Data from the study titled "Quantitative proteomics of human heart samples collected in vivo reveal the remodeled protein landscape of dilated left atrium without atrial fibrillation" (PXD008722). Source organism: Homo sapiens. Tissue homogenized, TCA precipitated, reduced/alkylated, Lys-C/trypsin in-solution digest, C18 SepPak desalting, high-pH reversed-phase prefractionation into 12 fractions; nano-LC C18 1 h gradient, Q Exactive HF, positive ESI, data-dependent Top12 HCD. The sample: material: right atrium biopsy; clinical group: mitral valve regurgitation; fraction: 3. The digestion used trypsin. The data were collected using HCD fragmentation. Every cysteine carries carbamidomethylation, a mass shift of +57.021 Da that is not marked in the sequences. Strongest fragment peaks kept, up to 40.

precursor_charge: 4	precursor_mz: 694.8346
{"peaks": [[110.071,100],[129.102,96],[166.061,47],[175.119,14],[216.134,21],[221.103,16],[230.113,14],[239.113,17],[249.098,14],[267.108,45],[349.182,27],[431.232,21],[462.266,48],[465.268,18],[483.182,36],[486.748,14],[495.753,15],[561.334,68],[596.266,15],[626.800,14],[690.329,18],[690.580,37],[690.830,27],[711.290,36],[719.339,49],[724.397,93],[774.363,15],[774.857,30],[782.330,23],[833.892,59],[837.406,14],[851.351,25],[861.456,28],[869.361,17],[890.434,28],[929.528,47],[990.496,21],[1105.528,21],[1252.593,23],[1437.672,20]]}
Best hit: [Formyl]-HTTDLDASKITQGQFDEHYVLSSR
Confidence in the match: fair
Next best: HT[Formyl]TDLDASKITQGQFDEHYVLSSR - speculative; HTT[Formyl]DLDASKITQGQFDEHYVLSSR - speculative
From protein: Creatine kinase S-type, mitochondrial (CKMT2, P17540) | Observed mass: 2775.309 Da
Identified fragments (best match): imm(H) (110.071) | y6 (724.397) | y5 (561.334) | y14++ (833.892) | y12++ (719.339) | y4 (462.266) | b1 (166.061) | b2 (267.108) | precursor-NH3++++ (690.580) | b6 (711.290) | b4 (483.182) | y13-NH3++ (774.857) | y7 (861.456) | y15++ (890.434) | y3 (349.182) | y11++ (690.830) | b8-H2O (851.351) | b7 (782.330) | y10 (1252.593) | y9 (1105.528) | SK internal (216.134) | y7++ (431.232) | y8 (990.496) | y12 (1437.672) | precursor-H2O++++ (690.329) | b8 (869.361) | a2 (239.113) | b5 (596.266) | y13-H2O++ (774.363) | y8++ (495.753) | b2-H2O (249.098) | y22+++ (837.406) | y8-H2O++ (486.748) | TQ internal (230.113) | y1 (175.119) | y10++ (626.800)